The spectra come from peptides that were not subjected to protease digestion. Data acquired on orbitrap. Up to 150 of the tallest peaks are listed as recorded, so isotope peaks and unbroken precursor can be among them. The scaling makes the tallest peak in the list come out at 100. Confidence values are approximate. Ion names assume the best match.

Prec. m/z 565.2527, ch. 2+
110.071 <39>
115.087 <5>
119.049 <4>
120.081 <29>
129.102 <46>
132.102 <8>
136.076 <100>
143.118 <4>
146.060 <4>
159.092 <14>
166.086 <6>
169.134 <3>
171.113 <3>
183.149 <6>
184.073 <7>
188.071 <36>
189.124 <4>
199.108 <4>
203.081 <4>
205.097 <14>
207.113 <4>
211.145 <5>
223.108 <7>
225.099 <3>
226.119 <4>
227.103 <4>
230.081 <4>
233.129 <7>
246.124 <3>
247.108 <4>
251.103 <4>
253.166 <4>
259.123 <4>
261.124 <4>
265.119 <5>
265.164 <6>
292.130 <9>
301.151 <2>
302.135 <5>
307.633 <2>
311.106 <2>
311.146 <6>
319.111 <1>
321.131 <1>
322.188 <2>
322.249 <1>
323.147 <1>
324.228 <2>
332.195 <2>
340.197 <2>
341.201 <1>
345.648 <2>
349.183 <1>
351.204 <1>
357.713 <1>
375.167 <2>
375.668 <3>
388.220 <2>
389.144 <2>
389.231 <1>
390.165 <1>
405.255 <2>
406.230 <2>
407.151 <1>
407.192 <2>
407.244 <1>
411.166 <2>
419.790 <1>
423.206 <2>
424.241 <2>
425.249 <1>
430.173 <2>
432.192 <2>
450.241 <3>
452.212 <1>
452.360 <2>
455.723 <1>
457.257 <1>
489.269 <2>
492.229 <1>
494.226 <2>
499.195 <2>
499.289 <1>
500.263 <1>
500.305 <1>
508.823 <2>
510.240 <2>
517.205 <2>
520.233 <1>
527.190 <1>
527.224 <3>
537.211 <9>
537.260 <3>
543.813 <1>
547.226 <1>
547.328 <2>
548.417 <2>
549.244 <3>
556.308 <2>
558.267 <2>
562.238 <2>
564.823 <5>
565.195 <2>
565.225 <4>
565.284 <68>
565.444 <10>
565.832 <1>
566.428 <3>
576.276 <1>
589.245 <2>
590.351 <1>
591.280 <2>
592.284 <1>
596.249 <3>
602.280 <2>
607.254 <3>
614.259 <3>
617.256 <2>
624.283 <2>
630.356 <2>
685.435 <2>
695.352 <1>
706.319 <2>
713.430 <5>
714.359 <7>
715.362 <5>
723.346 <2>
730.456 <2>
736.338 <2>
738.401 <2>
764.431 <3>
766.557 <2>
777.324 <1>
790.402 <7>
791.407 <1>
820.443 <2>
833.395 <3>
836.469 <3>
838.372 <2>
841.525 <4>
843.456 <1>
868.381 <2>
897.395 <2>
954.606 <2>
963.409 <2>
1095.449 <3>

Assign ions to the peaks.
ion	m/z
Imm-Y	136.076
Imm-W	159.092
y1	205.097
b4-17^2	247.108
y2	292.130
internal SNV	301.151
internal VDS	302.135
y3-18	389.144
y3	407.151
b3	423.206
internal MSNV	432.192
b4-18	492.229
b4	510.240
b5-17	607.254
b5	624.283
a6	695.352
b6-17	706.319
b6	723.346
b7	838.372

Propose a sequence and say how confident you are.
KYMSNVDSW
How sure: 0.99

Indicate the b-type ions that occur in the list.
b3, b4, b5, b6 and b7.